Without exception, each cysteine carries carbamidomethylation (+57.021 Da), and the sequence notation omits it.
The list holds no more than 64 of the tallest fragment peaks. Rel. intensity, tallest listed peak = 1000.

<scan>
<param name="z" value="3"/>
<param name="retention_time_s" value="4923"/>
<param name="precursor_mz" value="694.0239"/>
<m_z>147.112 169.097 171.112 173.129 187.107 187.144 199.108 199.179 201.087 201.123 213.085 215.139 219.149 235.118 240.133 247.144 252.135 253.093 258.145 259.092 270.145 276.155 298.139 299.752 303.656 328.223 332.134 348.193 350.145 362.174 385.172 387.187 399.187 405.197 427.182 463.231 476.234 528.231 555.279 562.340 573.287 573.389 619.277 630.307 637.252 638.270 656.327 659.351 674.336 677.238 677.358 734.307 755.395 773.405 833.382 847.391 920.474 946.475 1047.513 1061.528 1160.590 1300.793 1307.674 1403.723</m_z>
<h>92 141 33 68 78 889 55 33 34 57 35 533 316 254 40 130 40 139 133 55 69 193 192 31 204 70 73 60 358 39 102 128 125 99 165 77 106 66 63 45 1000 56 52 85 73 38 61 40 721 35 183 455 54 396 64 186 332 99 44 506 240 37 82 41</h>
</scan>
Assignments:
147.112,y1 +K
276.155,y2 +E
405.197,y3 +E
476.234,y4 +A
573.287,y5 +P
674.336,y6 +T
773.405,y7 +V
920.474,y8 +F
1403.723,y13
215.139,b2 +TL
328.223,b3 +L
562.340,b5 +PH
677.358,b6 +D
1061.528,b10
1160.590,b11 +V
1307.674,b12 +F
258.145,y2-18
387.187,y3-18
555.279,y5-18
656.327,y6-18
755.395,y7-18
659.351,b6-18
187.144,a2
169.097,int PA
171.112,int PT-28
173.129,int VT-28
199.108,int PT
201.087,int AE
201.123,int VT
213.085,int DP
219.149,int VF-28
235.118,int PH
247.144,int VF
252.135,int PTA-18
253.093,int HD
259.092,int EE
270.145,int PTA
298.139,int PAE
348.193,int FVT
350.145,int PHD
385.172,int DPTA
399.187,int TPAE
427.182,int PAEE
463.231,int LPHD
Interpretation: TLLPHDPTADVFVTPAEEK
Match confidence: 99%
Calculated mass: 2079.0524 Da; Mass error: -1.2 ppm

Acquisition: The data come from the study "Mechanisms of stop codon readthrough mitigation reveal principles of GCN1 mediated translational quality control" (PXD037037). Species in the dataset: Caenorhabditis elegans and Homo sapiens. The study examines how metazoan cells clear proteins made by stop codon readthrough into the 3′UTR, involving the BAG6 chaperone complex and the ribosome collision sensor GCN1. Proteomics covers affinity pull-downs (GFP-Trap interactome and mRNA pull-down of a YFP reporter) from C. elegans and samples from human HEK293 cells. The enzyme used for digestion was trypsin. Spectra were recorded on Q Exactive HF using HCD fragmentation.